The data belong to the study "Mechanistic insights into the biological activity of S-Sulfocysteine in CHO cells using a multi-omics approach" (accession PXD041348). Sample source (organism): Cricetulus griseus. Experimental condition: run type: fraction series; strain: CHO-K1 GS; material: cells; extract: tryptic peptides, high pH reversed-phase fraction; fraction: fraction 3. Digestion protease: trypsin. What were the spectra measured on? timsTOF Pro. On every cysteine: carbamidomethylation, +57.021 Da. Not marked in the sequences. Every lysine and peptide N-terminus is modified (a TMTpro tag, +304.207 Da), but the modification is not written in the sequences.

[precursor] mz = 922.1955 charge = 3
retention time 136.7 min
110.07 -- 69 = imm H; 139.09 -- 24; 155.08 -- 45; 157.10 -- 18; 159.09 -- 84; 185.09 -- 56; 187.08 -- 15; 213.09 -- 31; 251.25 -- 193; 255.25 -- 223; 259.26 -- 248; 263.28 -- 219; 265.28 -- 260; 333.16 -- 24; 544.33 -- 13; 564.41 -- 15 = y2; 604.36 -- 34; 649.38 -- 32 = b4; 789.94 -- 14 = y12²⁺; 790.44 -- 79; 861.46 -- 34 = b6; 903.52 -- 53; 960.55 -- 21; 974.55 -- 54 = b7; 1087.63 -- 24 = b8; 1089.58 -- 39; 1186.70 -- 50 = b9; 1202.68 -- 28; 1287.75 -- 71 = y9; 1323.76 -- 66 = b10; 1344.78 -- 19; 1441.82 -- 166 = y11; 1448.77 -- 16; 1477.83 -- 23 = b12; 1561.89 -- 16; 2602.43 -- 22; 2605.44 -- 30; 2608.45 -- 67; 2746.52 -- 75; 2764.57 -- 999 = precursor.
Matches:
- GSISPDLLVHPGPPDTAEILK [high, 90%]
Modifications: only the fixed ones
Chemical formula: C113[13C]14H208N26[15N]4O37
Calculated monoisotopic mass: 2763.5668 Da
Precursor error: -0.8 ppm
Matched intensity: 45%
Protein: 28S ribosomal protein S36, mitochondrial (Kgd4, A0A8C2MFV4)
Measured neutral mass: 2763.565 Da
Order not shown by the fragments: G1-S4, P5-D6, P11-G12, P13-I19, L20-K21